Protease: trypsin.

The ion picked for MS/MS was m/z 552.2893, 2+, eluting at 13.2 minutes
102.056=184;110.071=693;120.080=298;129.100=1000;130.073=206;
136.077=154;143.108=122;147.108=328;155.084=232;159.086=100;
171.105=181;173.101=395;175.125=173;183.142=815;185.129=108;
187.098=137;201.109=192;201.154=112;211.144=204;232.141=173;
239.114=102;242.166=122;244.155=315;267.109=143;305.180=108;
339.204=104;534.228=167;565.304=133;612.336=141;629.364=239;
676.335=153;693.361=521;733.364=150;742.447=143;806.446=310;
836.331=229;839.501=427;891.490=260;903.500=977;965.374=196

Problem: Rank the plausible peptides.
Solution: EAPIQM(ox)LSAK
Confidence in the match: 99%

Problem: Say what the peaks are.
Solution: 102.056 (a1+), 305.180 (y3+), 339.204 (PIQ internal), 565.304 (y5+), 629.364 (y6-CH4SO+), 676.335 (y6-NH3+), 693.361 (y6+), 742.447 (y7-CH4SO+), 806.446 (y7+), 839.501 (y8-CH4SO+), 903.500 (y8+)

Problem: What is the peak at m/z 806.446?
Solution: m/z 806.446 is y7+: the last 7 residues (IQMLSAK), charge 1+.

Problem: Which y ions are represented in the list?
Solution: y3, y5, y6, y7 and y8.

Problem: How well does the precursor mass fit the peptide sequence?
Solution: A theoretical m/z of 552.2919 puts the error at -4.7 ppm.